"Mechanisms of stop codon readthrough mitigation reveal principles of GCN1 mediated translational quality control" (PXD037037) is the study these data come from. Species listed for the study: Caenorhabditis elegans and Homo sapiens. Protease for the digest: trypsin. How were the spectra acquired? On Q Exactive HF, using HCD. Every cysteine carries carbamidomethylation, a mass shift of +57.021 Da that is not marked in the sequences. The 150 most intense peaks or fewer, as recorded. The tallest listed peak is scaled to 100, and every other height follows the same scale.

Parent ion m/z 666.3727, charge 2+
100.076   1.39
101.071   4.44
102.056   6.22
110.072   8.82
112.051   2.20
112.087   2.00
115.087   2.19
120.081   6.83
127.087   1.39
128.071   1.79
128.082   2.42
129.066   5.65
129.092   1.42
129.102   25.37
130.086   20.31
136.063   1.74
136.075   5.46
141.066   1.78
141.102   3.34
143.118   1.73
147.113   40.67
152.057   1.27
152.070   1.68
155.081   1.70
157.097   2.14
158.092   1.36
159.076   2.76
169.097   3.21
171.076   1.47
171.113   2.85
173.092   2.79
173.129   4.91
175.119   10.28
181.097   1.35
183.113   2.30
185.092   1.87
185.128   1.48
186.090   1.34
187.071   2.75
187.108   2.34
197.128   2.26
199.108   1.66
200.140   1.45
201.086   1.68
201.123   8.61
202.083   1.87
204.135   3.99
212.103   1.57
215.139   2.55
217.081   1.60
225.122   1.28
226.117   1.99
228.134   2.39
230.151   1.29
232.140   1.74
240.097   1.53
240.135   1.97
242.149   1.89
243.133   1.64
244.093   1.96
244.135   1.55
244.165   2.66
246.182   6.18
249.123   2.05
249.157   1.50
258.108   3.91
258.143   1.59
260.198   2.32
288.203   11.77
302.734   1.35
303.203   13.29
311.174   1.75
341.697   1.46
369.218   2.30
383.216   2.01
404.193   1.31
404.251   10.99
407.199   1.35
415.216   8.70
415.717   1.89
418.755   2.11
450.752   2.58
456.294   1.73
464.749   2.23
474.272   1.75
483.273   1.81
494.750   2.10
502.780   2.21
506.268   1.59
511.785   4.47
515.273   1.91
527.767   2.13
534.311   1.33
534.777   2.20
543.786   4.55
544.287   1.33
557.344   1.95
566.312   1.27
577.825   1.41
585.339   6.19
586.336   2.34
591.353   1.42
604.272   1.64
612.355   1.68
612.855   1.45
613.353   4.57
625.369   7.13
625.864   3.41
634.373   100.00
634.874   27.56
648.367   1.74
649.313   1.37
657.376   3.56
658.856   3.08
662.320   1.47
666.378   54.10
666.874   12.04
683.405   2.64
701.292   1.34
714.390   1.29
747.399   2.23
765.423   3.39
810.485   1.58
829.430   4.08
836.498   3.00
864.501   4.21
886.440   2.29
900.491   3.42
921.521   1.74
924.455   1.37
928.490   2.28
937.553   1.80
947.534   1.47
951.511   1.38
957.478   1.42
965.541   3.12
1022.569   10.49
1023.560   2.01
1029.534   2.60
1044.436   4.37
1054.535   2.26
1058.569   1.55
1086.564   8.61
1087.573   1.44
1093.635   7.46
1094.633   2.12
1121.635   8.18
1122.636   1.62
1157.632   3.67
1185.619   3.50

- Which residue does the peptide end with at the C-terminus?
  K (lysine).

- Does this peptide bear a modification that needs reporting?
  Yes. Modification list: oxidation on M7.

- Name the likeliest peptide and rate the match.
  LSVREPM(ox)VTGVK, 99%

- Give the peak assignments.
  {"102.056": "imm(E)", "112.087": "imm(R-NH3)", "129.102": "y1-H2O", "130.086": "y1-NH3", "147.113": "y1", "173.129": "a2", "183.113": "b2-H2O", "201.123": "b2", "240.135": "internal VTG-H2O", "246.182": "y2", "258.143": "internal VTG", "303.203": "y3", "341.697": "b6²⁺", "404.251": "y4", "415.216": "b7²⁺", "415.717": "b7²⁺ M+1", "456.294": "b4", "464.749": "b8²⁺", "506.268": "b9-H2O²⁺", "515.273": "b9²⁺", "534.311": "y10-CH4SO²⁺", "534.777": "b10-H2O²⁺", "543.786": "b10²⁺", "544.287": "b10²⁺ M+1", "557.344": "a5", "566.312": "y10²⁺", "585.339": "b5", "634.373": "prec-CH4SO²⁺", "634.874": "prec-CH4SO²⁺ M+1", "683.405": "y7-CH4SO", "747.399": "y7", "765.423": "b7-CH4SO", "829.430": "b7", "928.490": "b8", "965.541": "b9-CH4SO", "1022.569": "b10-CH4SO", "1029.534": "b9", "1058.569": "a10", "1086.564": "b10", "1087.573": "b10 M+1", "1121.635": "b11-CH4SO", "1122.636": "b11-CH4SO M+1", "1157.632": "a11", "1185.619": "b11"}

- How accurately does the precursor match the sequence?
  The calculated m/z is 666.3712, so the error is +2.2 ppm.

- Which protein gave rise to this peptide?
  ATP synthase subunit alpha, mitochondrial (atp-1, Q9XXK1, Caenorhabditis elegans), residues 168 to 179.

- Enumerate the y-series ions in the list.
  y1, y2, y3, y4, y7 and y10.

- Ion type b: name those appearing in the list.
  b2, b4, b5, b6, b7, b8, b9, b10 and b11.